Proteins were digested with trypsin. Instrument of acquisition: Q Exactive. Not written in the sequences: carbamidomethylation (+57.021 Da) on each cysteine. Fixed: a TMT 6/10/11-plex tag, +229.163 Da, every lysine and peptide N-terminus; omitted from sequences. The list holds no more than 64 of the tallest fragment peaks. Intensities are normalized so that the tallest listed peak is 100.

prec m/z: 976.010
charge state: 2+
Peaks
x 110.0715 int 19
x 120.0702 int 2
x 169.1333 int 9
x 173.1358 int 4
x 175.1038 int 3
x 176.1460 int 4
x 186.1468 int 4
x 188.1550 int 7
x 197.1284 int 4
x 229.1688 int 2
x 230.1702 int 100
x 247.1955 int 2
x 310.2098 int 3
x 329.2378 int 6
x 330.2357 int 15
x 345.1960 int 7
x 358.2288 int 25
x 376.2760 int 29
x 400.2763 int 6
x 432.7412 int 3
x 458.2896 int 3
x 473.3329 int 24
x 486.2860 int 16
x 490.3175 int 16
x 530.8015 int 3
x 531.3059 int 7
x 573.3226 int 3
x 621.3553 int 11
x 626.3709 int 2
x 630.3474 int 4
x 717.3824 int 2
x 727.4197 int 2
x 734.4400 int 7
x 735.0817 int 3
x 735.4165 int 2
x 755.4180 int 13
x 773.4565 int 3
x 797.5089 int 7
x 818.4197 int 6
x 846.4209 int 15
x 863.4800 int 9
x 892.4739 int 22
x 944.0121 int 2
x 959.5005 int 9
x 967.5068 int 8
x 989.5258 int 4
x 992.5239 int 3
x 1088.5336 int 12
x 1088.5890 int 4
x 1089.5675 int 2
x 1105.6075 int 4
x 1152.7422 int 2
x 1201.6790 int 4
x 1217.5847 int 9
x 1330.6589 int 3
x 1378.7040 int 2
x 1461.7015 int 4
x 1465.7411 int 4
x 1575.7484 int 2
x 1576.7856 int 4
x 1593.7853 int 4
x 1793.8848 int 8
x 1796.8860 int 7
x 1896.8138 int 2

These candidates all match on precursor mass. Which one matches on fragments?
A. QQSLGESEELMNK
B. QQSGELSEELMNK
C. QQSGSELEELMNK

QQSGSELEELMNK (C).

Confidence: firm
Peak labels: [(230.1702, "tag ion"), (376.2760, "y1"), (358.2288, "b1"), (490.3175, "y2"), (486.2860, "b2"), (330.2357, "a1"), (846.4209, "b6"), (1088.5336, "b8"), (621.3553, "y3"), (863.4800, "y5"), (959.5005, "b7"), (1217.5847, "b9"), (967.5068, "precursor-NH3²⁺"), (734.4400, "y4"), (818.4197, "a6"), (1576.7856, "y12-NH3"), (1088.5890, "y7-NH3"), (630.3474, "b4"), (1465.7411, "y11"), (1593.7853, "y12"), (1461.7015, "b11"), (1105.6075, "y7"), (458.2896, "a2"), (992.5239, "y6"), (573.3226, "b3"), (1330.6589, "b10"), (1575.7484, "b12"), (1378.7040, "y10"), (717.3824, "b5")]